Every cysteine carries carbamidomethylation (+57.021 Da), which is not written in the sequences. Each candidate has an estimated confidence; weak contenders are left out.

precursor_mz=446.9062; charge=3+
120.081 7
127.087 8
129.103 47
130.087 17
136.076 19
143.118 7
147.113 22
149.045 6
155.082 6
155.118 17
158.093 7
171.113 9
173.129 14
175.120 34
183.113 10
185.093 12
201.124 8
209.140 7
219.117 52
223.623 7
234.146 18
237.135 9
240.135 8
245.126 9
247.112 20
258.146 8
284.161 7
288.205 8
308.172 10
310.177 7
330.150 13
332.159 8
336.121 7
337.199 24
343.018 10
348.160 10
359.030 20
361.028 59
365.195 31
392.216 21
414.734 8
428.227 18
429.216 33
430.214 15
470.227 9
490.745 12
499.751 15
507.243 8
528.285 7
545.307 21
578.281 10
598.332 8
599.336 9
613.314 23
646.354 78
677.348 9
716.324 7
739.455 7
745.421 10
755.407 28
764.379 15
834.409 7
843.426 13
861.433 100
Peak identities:
* 129.103 = y1-18
* 130.087 = y1-17
* 143.118 = a2
* 147.113 = y1
* 171.113 = b2
* 234.146 = y2
* 240.135 = int(SVA-18)
* 258.146 = int(SVA)
* 284.161 = int(PSV)
* 308.172 = int(AVH)
* 365.195 = int(GAVH)
* 392.216 = y4
* 470.227 = int(PSVAD)
* 490.745 = y10-18^2
* 499.751 = y10^2
* 507.243 = y5
* 578.281 = y6
* 613.314 = y13^2
* 677.348 = y7
* 764.379 = y8
* 843.426 = y9-18
* 861.433 = y9
Putative IDs:
1. LGAVHPSVADSASK, near certain
Formula: C57H95N17O20
Precursor error: +2.1 ppm
Intensity explained: 38%
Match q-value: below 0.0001
Species: Zalophus californianus

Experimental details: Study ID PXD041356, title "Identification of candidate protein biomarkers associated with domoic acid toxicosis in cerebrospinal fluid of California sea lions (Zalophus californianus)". Material from Zalophus californianus was analysed. Experimental condition: material: cerebrospinal fluid; setting: stranded animals in rehabilitation, collected post-mortem. Digestion was done with trypsin. Measurements were performed with Orbitrap Fusion Lumos as the instrument.